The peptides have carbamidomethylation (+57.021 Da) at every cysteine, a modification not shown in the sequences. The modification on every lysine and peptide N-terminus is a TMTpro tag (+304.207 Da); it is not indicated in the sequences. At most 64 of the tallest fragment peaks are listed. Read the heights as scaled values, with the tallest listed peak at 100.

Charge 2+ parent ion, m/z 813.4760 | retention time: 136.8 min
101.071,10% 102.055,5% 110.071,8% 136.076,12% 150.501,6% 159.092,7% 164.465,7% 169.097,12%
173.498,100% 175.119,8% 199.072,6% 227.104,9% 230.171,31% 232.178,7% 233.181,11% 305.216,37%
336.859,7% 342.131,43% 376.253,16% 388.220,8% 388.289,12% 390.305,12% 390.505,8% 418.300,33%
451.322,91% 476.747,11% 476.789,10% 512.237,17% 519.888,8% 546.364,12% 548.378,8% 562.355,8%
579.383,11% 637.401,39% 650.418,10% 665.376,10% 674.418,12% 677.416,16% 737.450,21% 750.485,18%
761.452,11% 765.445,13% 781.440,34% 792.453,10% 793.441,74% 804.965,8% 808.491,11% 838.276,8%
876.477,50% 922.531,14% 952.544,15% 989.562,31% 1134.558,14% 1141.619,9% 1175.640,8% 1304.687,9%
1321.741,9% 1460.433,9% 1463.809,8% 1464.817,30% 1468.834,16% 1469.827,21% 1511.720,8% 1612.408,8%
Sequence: LQQSDIWK (almost certain)
PTMs: only the fixed ones
Molecular formula: C62[13C]14H122N14[15N]4O20
Precursor mass error: -3.7 ppm
Matched intensity: 34%
Bond coverage: 7 of 7
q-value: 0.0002
From protein: Heparan sulfate 2-O-sulfotransferase 1 (Hs2st1, Q8R3H7)
Position in protein: 304-311
Peak identities: 101.07 -> immonium Q | 159.09 -> immonium W | 305.22 -> intact tag | 390.31 -> a1 | 418.30 -> b1 | 451.32 -> y1 | 546.36 -> b2 | 637.40 -> y2 | 674.42 -> b3 | 750.49 -> y3 | 761.45 -> b4 | 804.97 -> prec-NH3²⁺ | 876.48 -> b5 | 952.54 -> y5 | 989.56 -> b6 | 1175.64 -> b7

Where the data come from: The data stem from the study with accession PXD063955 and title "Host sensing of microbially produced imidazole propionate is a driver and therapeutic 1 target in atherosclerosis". This sample is of Mus musculus origin. The study tests whether the microbial metabolite imidazole propionate (ImP) drives atherosclerosis through the imidazoline-1 receptor in myeloid cells. Mouse bone marrow-derived macrophages and embryonic fibroblasts were treated in vitro with or without ImP (10 µM), with or without the receptor antagonist AGN192403, for 3 h, then analysed by proteomics and phosphoproteomics. The proteins had been digested by trypsin. The instrument was Orbitrap Fusion, and the fragmentation method was HCD.